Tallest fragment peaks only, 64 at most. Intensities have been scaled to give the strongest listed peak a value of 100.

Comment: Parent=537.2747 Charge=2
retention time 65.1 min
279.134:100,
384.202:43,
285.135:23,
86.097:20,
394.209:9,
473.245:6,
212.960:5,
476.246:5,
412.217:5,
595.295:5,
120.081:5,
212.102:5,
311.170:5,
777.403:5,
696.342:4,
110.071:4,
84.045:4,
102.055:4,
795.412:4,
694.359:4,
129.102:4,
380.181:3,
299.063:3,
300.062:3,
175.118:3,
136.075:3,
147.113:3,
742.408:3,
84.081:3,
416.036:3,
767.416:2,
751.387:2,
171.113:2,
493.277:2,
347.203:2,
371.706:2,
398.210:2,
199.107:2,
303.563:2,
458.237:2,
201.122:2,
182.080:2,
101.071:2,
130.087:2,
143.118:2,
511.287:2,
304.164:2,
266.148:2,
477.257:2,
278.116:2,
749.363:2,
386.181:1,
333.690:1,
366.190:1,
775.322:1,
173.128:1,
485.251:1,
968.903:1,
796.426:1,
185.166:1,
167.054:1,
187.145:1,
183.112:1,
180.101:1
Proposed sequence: FHVPNVTPY
Conf.: 99%
Theoretical neutral mass: 1072.5342 Da
Explained intensity: 65%
Backbone bonds with an ion: 6 of 8
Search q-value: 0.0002
Protein: Angiotensin-converting enzyme (ACE, P12820)
Termini: one end was not made by the enzyme
Assignments: 182.08: y1, 279.13: y2, 380.18: y3, 285.14: b2, 384.20: b3, 595.30: b5, 694.36: b6, 795.41: b7, 398.21: b7++, 366.19: b3-H2O, 777.40: b7-H2O, 767.42: a7, 171.11: int TP-CO, 173.13: int VT-CO, 183.11: int VT-H2O, 199.11: int TP, 201.12: int VT, 212.10: int PN, 311.17: int VPN, 412.22: int PNVT, 110.07: Imm-H, 120.08: Imm-F, 136.08: Imm-Y

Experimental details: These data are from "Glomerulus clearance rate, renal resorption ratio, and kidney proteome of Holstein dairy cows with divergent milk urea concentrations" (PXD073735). Species: Bos taurus. For digestion, trypsin was used. Mass spectrometer: Q Exactive HF.